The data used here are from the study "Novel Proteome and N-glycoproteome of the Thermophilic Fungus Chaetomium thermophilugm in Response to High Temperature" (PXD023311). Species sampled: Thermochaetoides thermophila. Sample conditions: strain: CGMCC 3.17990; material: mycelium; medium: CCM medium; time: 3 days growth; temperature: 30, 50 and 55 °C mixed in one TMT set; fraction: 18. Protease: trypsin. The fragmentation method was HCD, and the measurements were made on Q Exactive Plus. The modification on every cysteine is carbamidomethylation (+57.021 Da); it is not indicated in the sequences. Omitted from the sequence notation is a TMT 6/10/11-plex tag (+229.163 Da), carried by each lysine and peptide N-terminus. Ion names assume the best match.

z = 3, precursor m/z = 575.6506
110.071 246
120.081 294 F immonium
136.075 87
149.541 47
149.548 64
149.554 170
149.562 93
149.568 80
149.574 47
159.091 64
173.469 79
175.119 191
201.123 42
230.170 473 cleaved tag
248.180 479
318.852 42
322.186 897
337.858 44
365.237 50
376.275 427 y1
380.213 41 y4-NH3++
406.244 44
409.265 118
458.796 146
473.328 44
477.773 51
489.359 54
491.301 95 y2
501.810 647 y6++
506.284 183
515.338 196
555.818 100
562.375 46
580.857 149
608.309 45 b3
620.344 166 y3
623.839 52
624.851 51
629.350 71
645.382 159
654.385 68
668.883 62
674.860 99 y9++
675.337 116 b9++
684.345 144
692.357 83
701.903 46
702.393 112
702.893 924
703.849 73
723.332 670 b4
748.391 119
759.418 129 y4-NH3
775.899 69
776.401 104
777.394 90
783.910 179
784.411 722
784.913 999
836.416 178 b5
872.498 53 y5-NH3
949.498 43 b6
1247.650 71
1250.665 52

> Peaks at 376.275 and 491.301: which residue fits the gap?
Delta = 115.026; match: aspartate (D) (residue mass 115.027).

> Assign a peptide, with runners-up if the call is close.
FCADIIREDK
Probability: 99%

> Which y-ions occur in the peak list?
y1, y2, y3, y6 and y9.

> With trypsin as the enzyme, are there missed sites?
Count: 1. Location: after R7.